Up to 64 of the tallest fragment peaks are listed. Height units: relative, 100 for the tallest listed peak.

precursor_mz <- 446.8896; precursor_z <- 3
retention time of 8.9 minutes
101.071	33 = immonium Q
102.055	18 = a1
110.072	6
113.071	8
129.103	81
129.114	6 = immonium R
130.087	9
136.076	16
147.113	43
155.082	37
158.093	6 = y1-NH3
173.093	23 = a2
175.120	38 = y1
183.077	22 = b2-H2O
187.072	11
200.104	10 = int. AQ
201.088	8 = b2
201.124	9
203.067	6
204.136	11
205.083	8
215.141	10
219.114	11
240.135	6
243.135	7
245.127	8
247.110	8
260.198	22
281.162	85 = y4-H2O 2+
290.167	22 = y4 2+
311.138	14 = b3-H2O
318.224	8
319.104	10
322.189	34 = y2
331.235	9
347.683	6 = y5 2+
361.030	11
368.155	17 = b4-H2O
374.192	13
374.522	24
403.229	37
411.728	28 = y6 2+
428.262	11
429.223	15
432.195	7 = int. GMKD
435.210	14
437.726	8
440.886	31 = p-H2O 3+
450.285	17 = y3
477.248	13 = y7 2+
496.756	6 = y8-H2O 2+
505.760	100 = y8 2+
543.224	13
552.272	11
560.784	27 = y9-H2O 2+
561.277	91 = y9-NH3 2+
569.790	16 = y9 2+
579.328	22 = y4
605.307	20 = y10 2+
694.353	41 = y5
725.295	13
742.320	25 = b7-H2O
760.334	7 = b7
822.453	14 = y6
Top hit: EAQGMKDEKFR
Confidence in the match: secure
Not ruled out: nothing close
Elemental formula: C56H91N17O19S
Calculated mass: 1337.6398 Da
Share of listed intensity explained: 61%
Bond coverage: 10 of 10
Protein match: Conserved domain protein (DVU_0912, Q72DL7)
Residues: 119-129
Taxon: Nitratidesulfovibrio vulgaris

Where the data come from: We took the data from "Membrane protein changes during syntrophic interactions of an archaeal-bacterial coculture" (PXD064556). Species listed for the study: Nitratidesulfovibrio vulgaris str. Hildenborough and Methanococcus maripaludis S2. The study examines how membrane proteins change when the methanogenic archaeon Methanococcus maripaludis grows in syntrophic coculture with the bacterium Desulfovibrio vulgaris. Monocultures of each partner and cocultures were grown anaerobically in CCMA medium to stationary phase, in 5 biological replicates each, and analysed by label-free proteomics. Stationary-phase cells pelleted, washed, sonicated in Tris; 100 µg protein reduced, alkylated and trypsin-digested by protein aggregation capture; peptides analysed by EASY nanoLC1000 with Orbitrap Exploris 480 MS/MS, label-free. Recorded for this sample: material: whole cells; medium: CCMA medium, anaerobic, 37 °C; time: stationary phase. The digesting enzyme was trypsin. Spectra from Orbitrap Exploris 480, fragmentation method HCD.